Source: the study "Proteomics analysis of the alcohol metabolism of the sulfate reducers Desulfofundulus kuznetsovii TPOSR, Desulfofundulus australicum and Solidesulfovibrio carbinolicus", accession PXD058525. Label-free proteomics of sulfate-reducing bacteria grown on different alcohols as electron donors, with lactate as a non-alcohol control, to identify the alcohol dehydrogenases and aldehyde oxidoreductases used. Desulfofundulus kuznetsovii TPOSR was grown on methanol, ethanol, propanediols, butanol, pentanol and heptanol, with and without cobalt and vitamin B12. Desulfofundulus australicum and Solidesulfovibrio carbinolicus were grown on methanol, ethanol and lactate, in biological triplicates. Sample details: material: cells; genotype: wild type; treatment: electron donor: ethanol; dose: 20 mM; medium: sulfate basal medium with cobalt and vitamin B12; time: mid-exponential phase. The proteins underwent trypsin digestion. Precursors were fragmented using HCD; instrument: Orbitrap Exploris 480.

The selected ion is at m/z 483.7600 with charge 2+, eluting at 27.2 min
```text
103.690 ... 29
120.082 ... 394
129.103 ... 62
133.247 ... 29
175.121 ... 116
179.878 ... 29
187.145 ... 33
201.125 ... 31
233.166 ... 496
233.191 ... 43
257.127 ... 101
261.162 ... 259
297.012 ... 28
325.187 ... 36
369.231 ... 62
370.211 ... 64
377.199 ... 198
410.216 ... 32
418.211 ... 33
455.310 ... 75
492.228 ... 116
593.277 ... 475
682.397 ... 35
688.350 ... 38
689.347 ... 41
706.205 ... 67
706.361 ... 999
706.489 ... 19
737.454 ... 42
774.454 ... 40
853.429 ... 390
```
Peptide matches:
1. IFLTDMAR	confident, 99%
Modified residues: none; Monoisotopic mass: 965.5004 Da; Precursor error: +5.2 ppm; Intensity explained: 80%; Observed mass: 965.505 Da; Residues whose order the peaks leave open: M6-A7
Explained peaks: 175.121 is y1 | 377.199 is y3 | 492.228 is y4 | 593.277 is y5 | 706.361 is y6 | 853.429 is y7 | 261.162 is b2 | 688.350 is y6-H2O | 418.211 is y7-H2O(2+) | 233.166 is a2 | 120.082 is imm(F)